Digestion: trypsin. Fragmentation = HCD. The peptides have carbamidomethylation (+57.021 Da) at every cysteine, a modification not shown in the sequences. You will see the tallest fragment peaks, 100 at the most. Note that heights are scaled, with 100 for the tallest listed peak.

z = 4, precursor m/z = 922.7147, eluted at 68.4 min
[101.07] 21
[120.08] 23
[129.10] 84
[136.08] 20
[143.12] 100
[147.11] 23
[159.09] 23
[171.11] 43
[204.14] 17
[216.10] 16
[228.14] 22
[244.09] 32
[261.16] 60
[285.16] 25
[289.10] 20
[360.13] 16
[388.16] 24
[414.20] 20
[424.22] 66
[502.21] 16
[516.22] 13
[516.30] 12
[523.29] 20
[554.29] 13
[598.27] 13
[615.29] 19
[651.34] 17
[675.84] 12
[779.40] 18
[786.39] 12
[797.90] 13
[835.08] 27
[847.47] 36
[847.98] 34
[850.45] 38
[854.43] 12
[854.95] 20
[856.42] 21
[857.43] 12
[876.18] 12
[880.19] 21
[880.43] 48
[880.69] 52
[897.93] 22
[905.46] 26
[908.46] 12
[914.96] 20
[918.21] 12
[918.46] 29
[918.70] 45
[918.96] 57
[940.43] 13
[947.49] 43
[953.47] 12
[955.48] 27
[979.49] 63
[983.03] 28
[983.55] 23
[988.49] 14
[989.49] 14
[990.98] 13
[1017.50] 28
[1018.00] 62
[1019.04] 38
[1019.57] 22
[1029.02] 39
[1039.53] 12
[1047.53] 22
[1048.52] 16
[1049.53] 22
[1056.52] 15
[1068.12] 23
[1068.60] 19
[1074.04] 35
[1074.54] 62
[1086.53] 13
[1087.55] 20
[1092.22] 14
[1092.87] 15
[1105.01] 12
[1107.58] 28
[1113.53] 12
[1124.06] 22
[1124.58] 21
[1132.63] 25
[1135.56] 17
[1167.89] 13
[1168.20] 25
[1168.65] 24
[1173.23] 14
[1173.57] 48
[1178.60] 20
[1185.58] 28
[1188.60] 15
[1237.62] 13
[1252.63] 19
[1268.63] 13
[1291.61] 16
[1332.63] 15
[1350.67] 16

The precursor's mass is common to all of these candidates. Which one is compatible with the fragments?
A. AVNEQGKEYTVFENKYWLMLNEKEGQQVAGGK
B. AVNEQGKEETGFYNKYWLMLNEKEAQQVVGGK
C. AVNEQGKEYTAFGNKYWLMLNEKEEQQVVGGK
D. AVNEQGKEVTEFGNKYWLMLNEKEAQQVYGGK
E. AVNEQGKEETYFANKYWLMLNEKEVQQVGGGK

D fits best. Matching the b and y ions to the spectrum gives 11 for A, 11 for B, 10 for C, 33 for D and 13 for E.

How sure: 99%
Matched peaks: 101.07 immonium Q; 120.08 immonium F; 129.10 y1-H2O; 136.08 immonium Y; 143.12 a2; 147.11 y1; 159.09 immonium W; 171.11 b2; 204.14 y2; 216.10 int(NE-CO); 228.14 int(LN); 244.09 int(NE); 261.16 y3; 285.16 b3; 414.20 b4; 424.22 y4; 523.29 y5; 554.29 y10^2+; 651.34 y6; 675.84 y12^2+; 779.40 y7; 797.90 y14^2+; 835.08 y21^3+; 850.45 y8; 854.43 y15^2+; 856.42 b8; 897.93 b16^2+; 918.21 precursor-H2O^4+; 918.46 precursor-NH3^4+; 918.70 precursor-NH3^4+ isotope; 918.96 precursor-NH3^4+ 2nd isotope; 947.49 y16^2+; 955.48 b9; 979.49 y9; 990.98 b17^2+; 1029.02 y17^2+; 1047.53 b18^2+; 1049.53 y27^3+; 1056.52 b10; 1092.22 y28^3+; 1107.58 y10; 1173.23 y30^3+; 1173.57 y30^3+ isotope; 1178.60 y20^2+; 1185.58 b11; 1332.63 b12; 1350.67 y12